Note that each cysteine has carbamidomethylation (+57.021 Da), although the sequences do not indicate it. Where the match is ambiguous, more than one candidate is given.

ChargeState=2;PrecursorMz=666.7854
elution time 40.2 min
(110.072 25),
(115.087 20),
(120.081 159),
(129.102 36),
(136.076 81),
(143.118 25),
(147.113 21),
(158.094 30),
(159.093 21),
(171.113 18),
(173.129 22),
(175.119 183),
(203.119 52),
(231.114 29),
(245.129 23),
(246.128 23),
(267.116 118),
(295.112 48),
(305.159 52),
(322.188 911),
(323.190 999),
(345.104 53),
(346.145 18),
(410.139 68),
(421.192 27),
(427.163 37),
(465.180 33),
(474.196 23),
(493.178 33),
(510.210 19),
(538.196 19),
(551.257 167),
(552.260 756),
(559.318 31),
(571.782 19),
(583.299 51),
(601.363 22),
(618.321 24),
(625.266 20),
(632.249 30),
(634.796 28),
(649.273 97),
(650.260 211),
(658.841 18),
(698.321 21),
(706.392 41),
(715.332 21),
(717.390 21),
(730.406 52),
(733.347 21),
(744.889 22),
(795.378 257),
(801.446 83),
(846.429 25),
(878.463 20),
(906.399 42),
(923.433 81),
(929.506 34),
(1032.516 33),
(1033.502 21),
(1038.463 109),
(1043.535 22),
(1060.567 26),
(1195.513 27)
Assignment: M(+15.99)FDQPDNFFR (99%)
PTMs: oxidation on M1 | Chemical formula: C60H81N15O18S | Calculated monoisotopic mass: 1331.5605 Da | Explained intensity: 38% | Peptide ends: one end was not made by the enzyme | Order not shown by the fragments: M1-F2, N7-F8
Peak identities:
(110.072 25) "?",
(115.087 20) "?",
(120.081 159) "imm F",
(129.102 36) "?",
(136.076 81) "?",
(143.118 25) "?",
(147.113 21) "?",
(158.094 30) "y1-NH3",
(159.093 21) "?",
(171.113 18) "?",
(173.129 22) "?",
(175.119 183) "y1",
(203.119 52) "?",
(231.114 29) "b2-CH4SO",
(245.129 23) "?",
(246.128 23) "?",
(267.116 118) "a2",
(295.112 48) "b2",
(305.159 52) "y2-NH3",
(322.188 911) "y2",
(323.190 999) "?",
(345.104 53) "?",
(346.145 18) "?",
(410.139 68) "b3",
(421.192 27) "?",
(427.163 37) "?",
(465.180 33) "?",
(474.196 23) "b4-CH4SO",
(493.178 33) "?",
(510.210 19) "?",
(538.196 19) "b4",
(551.257 167) "?",
(552.260 756) "?",
(559.318 31) "?",
(571.782 19) "?",
(583.299 51) "y4",
(601.363 22) "?",
(618.321 24) "?",
(625.266 20) "?",
(632.249 30) "?",
(634.796 28) "?",
(649.273 97) "?",
(650.260 211) "?",
(658.841 18) "?",
(698.321 21) "y5",
(706.392 41) "?",
(715.332 21) "?",
(717.390 21) "?",
(730.406 52) "?",
(733.347 21) "?",
(744.889 22) "?",
(795.378 257) "y6",
(801.446 83) "?",
(846.429 25) "?",
(878.463 20) "?",
(906.399 42) "?",
(923.433 81) "y7",
(929.506 34) "?",
(1032.516 33) "?",
(1033.502 21) "?",
(1038.463 109) "y8",
(1043.535 22) "?",
(1060.567 26) "?",
(1195.513 27) "?"

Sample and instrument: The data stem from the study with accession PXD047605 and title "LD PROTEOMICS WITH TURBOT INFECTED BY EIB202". Sample species: Scophthalmus maximus. Recorded for this sample: material: liver lipid droplets; time: 48 hours post-injection; treatment: PBS injection (control). The protease here was trypsin. Precursors were fragmented using HCD; instrument: Q Exactive HF.